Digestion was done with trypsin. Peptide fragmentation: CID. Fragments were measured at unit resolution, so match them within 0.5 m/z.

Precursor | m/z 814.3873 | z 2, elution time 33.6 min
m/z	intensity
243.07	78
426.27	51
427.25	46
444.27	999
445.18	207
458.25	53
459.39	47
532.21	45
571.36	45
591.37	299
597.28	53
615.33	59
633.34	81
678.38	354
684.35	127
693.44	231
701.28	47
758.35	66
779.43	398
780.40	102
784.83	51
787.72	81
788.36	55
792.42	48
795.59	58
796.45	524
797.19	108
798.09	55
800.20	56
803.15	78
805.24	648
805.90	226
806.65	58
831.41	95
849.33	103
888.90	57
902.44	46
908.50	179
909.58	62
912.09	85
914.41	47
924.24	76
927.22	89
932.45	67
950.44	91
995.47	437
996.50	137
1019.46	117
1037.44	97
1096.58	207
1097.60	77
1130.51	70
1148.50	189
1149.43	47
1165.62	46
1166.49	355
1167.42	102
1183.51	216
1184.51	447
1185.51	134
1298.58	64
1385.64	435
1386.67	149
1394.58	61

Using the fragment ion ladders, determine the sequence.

The precursor at m/z 814.3873 with charge 2+ has a neutral mass of 1626.760 Da.

y series, C-terminal end first, starting from the mass of water plus a proton (19.018):
y? 444.27: +425.25 = an unassigned stretch
y? 591.37: +147.10 = F
y? 678.38: +87.01 = S
y? 779.43: +101.05 = T
y? 908.50: +129.07 = E
y? 995.47: +86.97 = S
y? 1096.58: +101.11 = T
y? 1183.51: +86.93 = S
y? 1298.58: +115.07 = D
y? 1385.64: +87.06 = S
MH+ minus the last y ion: 242.13 = possibly E + L/I, or K/Q + N (order not shown)

Reading from the N-terminal end, the b series starts at a proton (1.007):
b2 243.07: +242.06 = possibly E + L/I, or K/Q + N (order not shown)
b4 445.18: +202.11 = possibly A + M, or C + V, or D + S, or T + T (order not shown)
b5 532.21: +87.03 = S
b6 633.34: +101.13 = T
b8 849.33: +215.99 = possibly C + L/I, or D + T, or E + S (order not shown)
b9 950.44: +101.11 = T
b10 1037.44: +87.00 = S
b11 1184.51: +147.07 = F
b13 1394.58: +210.07 = possibly L/I + P (order not shown)
Subtract the last b ion from the whole peptide (MH+, less water): 215.18 = possibly K/Q + S, or N + T (order not shown)

Together the steps give {242.06}SDSTSETSF{210.07}{215.18}, with each open stretch written as its mass.

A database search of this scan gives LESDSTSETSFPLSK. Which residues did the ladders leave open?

LE accounts for the 242.06 gap (calc. 242.127).
PL accounts for the 210.07 gap (calc. 210.137).
SK accounts for the 215.18 gap (calc. 215.127).
The peptide's calculated mass is 1626.762 Da.

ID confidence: very strong
Peak annotations:
243.07	b2
426.27	y4-H2O
444.27	y4
445.18	b4
532.21	b5
591.37	y5
615.33	b6-H2O
633.34	b6
678.38	y6
684.35	y13-H2O^2+
693.44	y13^2+
779.43	y7
780.40	y7 iso1
805.24	parent-H2O^2+
831.41	b8-H2O
849.33	b8
908.50	y8
909.58	y8 iso1
932.45	b9-H2O
950.44	b9
995.47	y9
996.50	y9 iso1
1019.46	b10-H2O
1037.44	b10
1096.58	y10
1097.60	y10 iso1
1165.62	y11-H2O
1166.49	b11-H2O
1167.42	b11-H2O iso1
1183.51	y11
1184.51	b11
1185.51	b11 iso1
1298.58	y12
1385.64	y13
1386.67	y13 iso1
1394.58	b13